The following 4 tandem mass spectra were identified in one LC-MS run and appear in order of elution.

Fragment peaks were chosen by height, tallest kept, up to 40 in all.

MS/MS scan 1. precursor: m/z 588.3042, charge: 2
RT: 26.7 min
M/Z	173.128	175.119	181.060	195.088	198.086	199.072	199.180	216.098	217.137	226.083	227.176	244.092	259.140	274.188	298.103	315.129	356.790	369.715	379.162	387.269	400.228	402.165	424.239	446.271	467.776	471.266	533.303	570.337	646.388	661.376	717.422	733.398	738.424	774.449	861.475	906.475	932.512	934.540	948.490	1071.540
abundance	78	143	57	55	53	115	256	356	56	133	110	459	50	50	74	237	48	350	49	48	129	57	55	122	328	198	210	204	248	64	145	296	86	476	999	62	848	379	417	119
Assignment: NEASGALSGLTR
Estimated confidence: 99%
Next best: -
Fragment annotation:
- y1, 175.119
- y4, 446.271
- y5, 533.303
- y6, 646.388
- y7, 717.422
- y8, 774.449
- y9, 861.475
- y10, 932.512
- b2, 244.092
- b3, 315.129
- b4, 402.165
- y2-NH3, 259.140
- b2-H2O, 226.083
- b3-NH3, 298.103
- a2, 216.098

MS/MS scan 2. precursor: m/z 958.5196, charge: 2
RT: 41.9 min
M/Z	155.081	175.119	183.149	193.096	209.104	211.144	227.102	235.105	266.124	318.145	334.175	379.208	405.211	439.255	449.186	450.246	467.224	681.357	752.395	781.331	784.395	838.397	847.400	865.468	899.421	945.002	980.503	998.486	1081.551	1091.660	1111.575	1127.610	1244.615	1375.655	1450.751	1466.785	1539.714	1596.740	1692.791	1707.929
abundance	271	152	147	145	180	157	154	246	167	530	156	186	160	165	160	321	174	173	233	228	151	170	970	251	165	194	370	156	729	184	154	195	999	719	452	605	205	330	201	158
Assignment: AHGLAPEIPEDLYHLIK
Estimated confidence: 90%
Next best: -
Fragment annotation:
- y9, 1127.610
- y12, 1466.785
- y15, 1707.929
- b2, 209.104
- b3, 266.124
- b4, 379.208
- b5, 450.246
Apparently also in the isolation window: GYPGYMYTDLATIYER (2+, m/z 956.94): y1 175.119, b3 318.145, y3 467.224, y5 681.357, y6 752.395, y8 980.503, y9 1081.551, y10 1244.615, y11 1375.655, y14 1692.791

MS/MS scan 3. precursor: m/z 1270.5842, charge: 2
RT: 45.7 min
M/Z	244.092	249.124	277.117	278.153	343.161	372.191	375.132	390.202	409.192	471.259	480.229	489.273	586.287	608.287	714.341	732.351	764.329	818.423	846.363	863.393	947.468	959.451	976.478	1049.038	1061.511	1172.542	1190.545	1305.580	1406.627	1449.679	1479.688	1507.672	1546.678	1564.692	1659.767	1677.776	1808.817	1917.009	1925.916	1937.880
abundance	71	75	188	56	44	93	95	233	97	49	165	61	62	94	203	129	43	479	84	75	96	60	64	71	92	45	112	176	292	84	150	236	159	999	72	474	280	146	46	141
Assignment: EFLVNEMLGTTDENEPLQAMMK
Estimated confidence: 99%
Next best: -
Fragment annotation:
- y2, 278.153
- y3, 409.192
- y4, 480.229
- y5, 608.287
- y7, 818.423
- y8, 947.468
- y9, 1061.511
- y10, 1190.545
- y11, 1305.580
- y12, 1406.627
- y13, 1507.672
- y14, 1564.692
- y15, 1677.776
- y16, 1808.817
- b2, 277.117
- b3, 390.202
- b4, 489.273
- b6, 732.351
- b7, 863.393
- b8, 976.478
- y10-H2O, 1172.542
- y14-H2O, 1546.678
- y15-H2O, 1659.767
- b3-H2O, 372.191
- b4-H2O, 471.259
- b5-NH3, 586.287
- b6-H2O, 714.341
- b7-NH3, 846.363
- b8-NH3, 959.451
- a2, 249.124
- int NE, 244.092
- int VNE, 343.161
- int NEM, 375.132

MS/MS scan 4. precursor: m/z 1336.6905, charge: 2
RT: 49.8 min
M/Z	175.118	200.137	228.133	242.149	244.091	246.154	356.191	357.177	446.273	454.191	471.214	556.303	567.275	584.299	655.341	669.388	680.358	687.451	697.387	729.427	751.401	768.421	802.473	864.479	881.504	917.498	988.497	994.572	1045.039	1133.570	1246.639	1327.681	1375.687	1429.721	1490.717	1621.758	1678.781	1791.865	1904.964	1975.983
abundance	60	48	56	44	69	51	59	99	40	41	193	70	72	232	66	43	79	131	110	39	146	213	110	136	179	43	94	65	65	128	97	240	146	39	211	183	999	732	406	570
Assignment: NLQDIIAILGMDELSEDDKLTVAR
Estimated confidence: 99%
Next best: -
Fragment annotation:
- y1, 175.118
- y2, 246.154
- y4, 446.273
- y6, 687.451
- y7, 802.473
- y8, 917.498
- y10, 1133.570
- y12, 1375.687
- y13, 1490.717
- y14, 1621.758
- y15, 1678.781
- y16, 1791.865
- y17, 1904.964
- y18, 1975.983
- y18++, 988.497
- y19++, 1045.039
- b2, 228.133
- b3, 356.191
- b4, 471.214
- b5, 584.299
- b6, 697.387
- b7, 768.421
- b8, 881.504
- b4-NH3, 454.191
- b5-NH3, 567.275
- b6-NH3, 680.358
- b7-NH3, 751.401
- b8-NH3, 864.479
- a2, 200.137
- a5, 556.303
- a6, 669.388
- prec-H2O++, 1327.681
- int LQ, 242.149
- int QD, 244.091
- int LQD, 357.177

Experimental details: This sample is of Arabidopsis thaliana origin. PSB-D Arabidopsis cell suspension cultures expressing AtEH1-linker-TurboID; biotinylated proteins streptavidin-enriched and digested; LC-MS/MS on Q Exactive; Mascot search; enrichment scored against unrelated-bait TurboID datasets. Recorded for this sample: strain: PSB-D; material: cell suspension culture. Digestion protease: trypsin. Spectrometer: Q Exactive.